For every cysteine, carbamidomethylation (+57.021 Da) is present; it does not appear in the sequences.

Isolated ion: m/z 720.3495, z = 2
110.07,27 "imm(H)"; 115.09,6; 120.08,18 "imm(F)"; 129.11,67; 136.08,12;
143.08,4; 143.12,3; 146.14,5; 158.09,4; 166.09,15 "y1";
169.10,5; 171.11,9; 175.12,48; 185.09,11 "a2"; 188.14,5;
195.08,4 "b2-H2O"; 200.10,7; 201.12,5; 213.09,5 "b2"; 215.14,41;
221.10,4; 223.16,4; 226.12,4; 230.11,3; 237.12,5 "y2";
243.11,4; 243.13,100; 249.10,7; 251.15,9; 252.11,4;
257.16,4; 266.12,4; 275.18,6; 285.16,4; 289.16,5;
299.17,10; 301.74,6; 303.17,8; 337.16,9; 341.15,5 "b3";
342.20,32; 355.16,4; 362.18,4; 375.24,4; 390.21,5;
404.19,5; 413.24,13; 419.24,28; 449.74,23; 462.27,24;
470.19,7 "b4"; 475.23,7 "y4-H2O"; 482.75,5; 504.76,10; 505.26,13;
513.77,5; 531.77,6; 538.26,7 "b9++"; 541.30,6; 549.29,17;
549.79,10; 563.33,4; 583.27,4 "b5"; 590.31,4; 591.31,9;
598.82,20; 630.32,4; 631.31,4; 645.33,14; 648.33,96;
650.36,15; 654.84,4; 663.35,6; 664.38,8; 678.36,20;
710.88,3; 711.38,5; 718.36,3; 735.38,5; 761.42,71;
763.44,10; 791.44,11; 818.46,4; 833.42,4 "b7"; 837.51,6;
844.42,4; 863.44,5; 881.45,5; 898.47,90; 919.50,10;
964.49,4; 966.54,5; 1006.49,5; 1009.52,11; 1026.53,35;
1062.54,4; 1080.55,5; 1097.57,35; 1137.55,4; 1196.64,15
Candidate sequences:
1. DPQELLHNQQAF 65%
Neutral mass: 1438.684 Da

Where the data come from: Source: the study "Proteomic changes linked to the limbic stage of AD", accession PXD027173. The specimen is from Homo sapiens. The sample: material: brain tissue, entorhinal cortex; clinical group: Alzheimer's disease (Braak stage III-IV); extract: NAS-d3 chemical acetylation, unenriched peptides (global proteome and acetylome). Digestion enzyme: trypsin. Acquisition details: instrument Q Exactive HF, fragmentation HCD.